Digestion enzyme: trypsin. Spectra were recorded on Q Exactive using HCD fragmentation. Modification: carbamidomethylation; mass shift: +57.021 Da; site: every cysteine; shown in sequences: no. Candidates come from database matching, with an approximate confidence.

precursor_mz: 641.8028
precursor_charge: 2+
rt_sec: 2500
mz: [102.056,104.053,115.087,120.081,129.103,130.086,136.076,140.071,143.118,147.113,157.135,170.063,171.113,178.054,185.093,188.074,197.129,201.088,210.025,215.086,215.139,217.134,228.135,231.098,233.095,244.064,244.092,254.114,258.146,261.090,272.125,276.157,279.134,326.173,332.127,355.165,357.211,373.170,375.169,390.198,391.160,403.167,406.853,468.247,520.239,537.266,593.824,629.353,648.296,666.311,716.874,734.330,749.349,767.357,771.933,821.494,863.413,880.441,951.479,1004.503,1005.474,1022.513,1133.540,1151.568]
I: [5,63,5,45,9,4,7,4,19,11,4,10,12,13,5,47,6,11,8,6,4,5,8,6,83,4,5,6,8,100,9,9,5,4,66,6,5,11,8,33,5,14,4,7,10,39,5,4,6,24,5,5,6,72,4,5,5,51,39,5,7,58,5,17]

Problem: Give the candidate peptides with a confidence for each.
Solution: MEAALTEFNEK
Conf.: 99%
Lower-ranked matches: nothing close

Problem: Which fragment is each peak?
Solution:
261.09 b2
233.10 a2
767.36 y6
332.13 b3
104.05 Imm-M
1022.51 y9
880.44 y7
120.08 Imm-F
537.27 y4
951.48 y8
390.20 y3
666.31 y5
1151.57 y10
403.17 b4
147.11 y1
373.17 y3-NH3
201.09 internal EA
520.24 y4-NH3
129.10 y1-H2O
272.13 internal EAA
276.16 y2
258.15 y2-H2O
375.17 a4
197.13 internal LT-H2O
231.10 internal TE
648.30 y5-H2O
749.35 y6-H2O
254.11 internal EAA-H2O
1133.54 y10-H2O
1004.50 y9-H2O
244.09 internal NE
863.41 y7-NH3
357.21 internal AALT
391.16 internal EFN
102.06 Imm-E
215.14 internal LT
130.09 y1-NH3

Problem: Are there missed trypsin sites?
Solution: Missed sites: 0.

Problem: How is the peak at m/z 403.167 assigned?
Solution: The peak at m/z 403.167 belongs to b4, i.e. the first 4 residues (MEAA), charge 1+.

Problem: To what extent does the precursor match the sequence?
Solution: Expected m/z 641.8028; deviation 0.0 ppm.

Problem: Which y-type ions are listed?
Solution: y1, y2, y3, y4, y5, y6, y7, y8, y9 and y10.